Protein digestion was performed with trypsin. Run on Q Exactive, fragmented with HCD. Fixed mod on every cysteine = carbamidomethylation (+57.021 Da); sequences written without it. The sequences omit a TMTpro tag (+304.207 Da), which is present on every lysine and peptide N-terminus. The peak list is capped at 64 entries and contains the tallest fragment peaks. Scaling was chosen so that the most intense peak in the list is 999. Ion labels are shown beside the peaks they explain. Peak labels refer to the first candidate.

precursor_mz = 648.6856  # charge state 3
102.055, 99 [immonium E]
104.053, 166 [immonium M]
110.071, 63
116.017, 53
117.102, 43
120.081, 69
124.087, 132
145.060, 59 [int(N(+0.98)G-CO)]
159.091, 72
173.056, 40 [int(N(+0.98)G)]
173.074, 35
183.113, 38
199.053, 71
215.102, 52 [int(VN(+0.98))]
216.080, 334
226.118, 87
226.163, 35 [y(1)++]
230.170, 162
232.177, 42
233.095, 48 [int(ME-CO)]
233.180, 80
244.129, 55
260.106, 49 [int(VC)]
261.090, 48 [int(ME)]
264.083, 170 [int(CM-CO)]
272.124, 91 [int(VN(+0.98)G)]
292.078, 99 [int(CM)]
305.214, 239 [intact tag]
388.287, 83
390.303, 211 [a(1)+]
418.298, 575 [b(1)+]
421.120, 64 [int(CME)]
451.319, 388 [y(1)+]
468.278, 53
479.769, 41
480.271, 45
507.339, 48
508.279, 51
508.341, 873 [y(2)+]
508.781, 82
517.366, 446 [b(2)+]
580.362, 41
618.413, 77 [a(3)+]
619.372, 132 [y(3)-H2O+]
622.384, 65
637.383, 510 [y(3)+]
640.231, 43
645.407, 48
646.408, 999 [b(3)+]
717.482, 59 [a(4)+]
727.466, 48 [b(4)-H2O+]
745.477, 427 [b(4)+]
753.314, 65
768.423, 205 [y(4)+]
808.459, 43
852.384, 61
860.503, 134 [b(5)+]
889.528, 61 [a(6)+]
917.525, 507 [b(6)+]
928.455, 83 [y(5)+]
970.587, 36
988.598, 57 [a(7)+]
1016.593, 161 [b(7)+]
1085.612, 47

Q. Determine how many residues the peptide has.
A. Residue count: 12.

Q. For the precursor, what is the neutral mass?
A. Computed: 1943.035 Da. Method: (m/z − 1.00728) × 3.

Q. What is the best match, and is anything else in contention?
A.
1. IVEVN(+0.98)GVCMEGK - 0.99